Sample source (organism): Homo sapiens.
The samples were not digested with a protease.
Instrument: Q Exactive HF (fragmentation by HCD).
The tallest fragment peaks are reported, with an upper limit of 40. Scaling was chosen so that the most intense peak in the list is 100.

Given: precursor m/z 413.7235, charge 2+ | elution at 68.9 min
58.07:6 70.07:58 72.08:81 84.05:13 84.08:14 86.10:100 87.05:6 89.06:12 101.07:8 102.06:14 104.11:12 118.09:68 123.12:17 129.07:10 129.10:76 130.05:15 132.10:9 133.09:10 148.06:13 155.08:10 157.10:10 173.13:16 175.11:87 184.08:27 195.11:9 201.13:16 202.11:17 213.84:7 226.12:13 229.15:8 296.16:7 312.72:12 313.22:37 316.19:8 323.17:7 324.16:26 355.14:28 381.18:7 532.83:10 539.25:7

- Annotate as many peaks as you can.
  Imm-L/I = 86.10; y(2) = 175.11; Imm-V = 72.08; y(1) = 118.09; Imm-P = 70.07; internal PPE = 324.16; internal SL-CO = 173.13; internal SL = 201.13; Imm-E = 102.06; b(3) = 226.12; Imm-E-H2O = 84.05; y(2)-H2O = 157.10; b(2) = 129.07; internal GP = 155.08; internal PP = 195.11; a(2) = 101.07; b(6) = 539.25; b(4) = 323.17; internal GPPE = 381.18

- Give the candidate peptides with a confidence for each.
  AGPPESLGV (confidence 99%)

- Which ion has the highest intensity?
  The signal at m/z 86.10 corresponds to Imm-L/I, namely the immonium ion of leucine or isoleucine.

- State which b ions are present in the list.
  b2, b3, b4 and b6.

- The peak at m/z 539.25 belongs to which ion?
  m/z 539.25 represents b(6), namely the first 6 residues (AGPPES), charge 1+.

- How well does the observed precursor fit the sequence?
  From the calculated m/z, 413.7189, an error of +11.1 ppm follows.